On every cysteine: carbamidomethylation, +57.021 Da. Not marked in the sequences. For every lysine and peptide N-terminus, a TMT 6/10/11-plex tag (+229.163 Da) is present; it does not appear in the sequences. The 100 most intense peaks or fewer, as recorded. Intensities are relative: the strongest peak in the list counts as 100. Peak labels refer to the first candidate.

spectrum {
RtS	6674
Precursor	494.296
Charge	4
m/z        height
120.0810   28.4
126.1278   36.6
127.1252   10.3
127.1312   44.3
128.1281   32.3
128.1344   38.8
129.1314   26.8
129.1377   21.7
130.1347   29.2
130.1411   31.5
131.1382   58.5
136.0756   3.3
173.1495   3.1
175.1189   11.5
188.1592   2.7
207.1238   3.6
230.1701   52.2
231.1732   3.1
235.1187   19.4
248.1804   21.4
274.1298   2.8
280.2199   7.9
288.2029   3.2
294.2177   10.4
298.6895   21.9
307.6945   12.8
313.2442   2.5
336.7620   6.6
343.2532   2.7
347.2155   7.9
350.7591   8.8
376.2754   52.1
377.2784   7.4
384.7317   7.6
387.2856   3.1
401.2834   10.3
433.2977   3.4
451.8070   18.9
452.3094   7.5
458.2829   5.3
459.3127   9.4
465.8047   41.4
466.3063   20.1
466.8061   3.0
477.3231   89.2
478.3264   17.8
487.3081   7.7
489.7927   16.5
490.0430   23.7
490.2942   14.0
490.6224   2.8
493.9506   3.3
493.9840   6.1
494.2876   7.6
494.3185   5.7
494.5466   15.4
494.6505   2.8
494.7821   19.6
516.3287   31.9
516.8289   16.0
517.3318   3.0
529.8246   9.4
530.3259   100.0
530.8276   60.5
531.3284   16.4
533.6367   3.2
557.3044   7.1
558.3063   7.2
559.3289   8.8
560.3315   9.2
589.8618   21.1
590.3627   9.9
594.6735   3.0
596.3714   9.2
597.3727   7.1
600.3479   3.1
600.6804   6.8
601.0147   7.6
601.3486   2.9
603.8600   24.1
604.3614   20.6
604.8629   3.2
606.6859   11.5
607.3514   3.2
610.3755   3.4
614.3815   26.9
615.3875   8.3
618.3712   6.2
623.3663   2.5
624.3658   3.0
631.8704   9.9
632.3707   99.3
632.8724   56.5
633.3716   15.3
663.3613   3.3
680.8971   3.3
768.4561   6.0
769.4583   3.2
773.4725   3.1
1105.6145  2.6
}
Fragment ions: 530.3259 (b5²⁺); 632.3707 (b7²⁺); 477.3231 (y2); 530.8276 (b5²⁺ M+1); 131.1382 (reporter); 632.8724 (b7²⁺ M+1); 230.1701 (whole tag); 376.2754 (y1); 127.1312 (reporter); 465.8047 (b4²⁺); 128.1344 (reporter); 126.1278 (reporter); 128.1281 (reporter); 130.1411 (reporter); 130.1347 (reporter); 120.0810 (immonium F); 614.3815 (y3); 129.1314 (reporter); 603.8600 (b6²⁺); 490.0430 (prec-NH3⁴⁺); 298.6895 (y3-H2O²⁺); 129.1377 (reporter); 604.3614 (b6²⁺ M+1); 466.3063 (b4²⁺ M+1); 235.1187 (int PH); 478.3264 (y2 M+1); 489.7927 (prec-H2O⁴⁺); 531.3284 (b5²⁺ M+2); 633.3716 (b7²⁺ M+2); 490.2942 (prec-NH3⁴⁺ M+1); 307.6945 (y3²⁺); 294.2177 (b1²⁺); 401.2834 (b3²⁺); 127.1252 (reporter); 459.3127 (y2-H2O); 596.3714 (y3-H2O); 350.7591 (b2²⁺); 615.3875 (y3 M+1); 347.2155 (y4-H2O²⁺); 384.7317 (y5²⁺); 377.2784 (y1 M+1); 597.3727 (y3-H2O M+1); 768.4561 (y5); 207.1238 (int PH-CO); 680.8971 (b8²⁺); 769.4583 (y5 M+1); 604.8629 (b6²⁺ M+2); 533.6367 (b10³⁺); 231.1732 (whole tag M+1); 466.8061 (b4²⁺ M+2); 623.3663 (b7-H2O²⁺)
Top hit: KLTEEFGPHTK
Probability: 0.99
Other contenders: none
Formula: C82[13C]12H151N18[15N]3O24
Monoisotopic mass: 1973.1554 Da
Protein: Nck-associated protein 1-like (NCKAP1L, P55160)
Protein positions: 189-199
Order not fixed by the main ion series: none

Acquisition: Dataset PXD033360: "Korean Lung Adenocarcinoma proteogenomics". The sample originates from Homo sapiens. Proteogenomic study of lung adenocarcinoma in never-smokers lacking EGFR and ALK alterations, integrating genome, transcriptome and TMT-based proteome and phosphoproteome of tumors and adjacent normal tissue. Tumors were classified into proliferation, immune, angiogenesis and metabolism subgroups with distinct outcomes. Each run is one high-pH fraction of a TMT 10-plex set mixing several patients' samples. Sample conditions: material: lung tissue; clinical group: never-smoker lung adenocarcinoma without EGFR or ALK alteration; extract: tryptic peptides, high-pH reversed-phase fraction, global proteome; fraction: 9. Proteolysis: trypsin. The instrument was Q Exactive, and the fragmentation method was HCD.